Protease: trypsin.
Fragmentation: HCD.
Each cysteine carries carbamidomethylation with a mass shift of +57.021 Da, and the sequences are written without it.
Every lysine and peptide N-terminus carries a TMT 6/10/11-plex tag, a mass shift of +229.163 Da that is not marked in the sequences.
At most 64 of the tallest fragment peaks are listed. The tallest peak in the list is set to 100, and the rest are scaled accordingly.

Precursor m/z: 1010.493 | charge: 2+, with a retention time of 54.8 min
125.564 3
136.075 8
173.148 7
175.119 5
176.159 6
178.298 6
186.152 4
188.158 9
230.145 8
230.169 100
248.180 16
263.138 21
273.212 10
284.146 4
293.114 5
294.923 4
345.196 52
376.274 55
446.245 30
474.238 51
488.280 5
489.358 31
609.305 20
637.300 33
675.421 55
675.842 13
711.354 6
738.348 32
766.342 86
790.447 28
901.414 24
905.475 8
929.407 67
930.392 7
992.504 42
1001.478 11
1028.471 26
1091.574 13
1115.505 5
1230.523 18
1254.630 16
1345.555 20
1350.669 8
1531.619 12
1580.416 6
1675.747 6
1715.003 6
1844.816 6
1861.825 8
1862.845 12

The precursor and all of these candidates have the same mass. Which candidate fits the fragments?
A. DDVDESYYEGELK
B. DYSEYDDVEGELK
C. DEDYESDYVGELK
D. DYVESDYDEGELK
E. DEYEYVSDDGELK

The answer is DEYEYVSDDGELK, option E. Matches (b and y ions) = 7 for A, 6 for B, 7 for C, 6 for D and 18 for E.

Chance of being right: 99%
Assigned peaks:
m/z 136.075: imm Y
m/z 230.169: tag ion
m/z 263.138: int(YV)
m/z 293.114: int(EY)
m/z 345.196: b1+
m/z 376.274: y1+
m/z 446.245: a2+
m/z 474.238: b2+
m/z 489.358: y2+
m/z 609.305: a3+
m/z 637.300: b3+
m/z 675.421: y4+
m/z 738.348: a4+
m/z 766.342: b4+
m/z 790.447: y5+
m/z 901.414: a5+
m/z 905.475: y6+
m/z 929.407: b5+
m/z 992.504: y7+
m/z 1001.478: p-H2O++
m/z 1028.471: b6+
m/z 1091.574: y8+
m/z 1115.505: b7+
m/z 1230.523: b8+
m/z 1254.630: y9+
m/z 1345.555: b9+
m/z 1531.619: b11+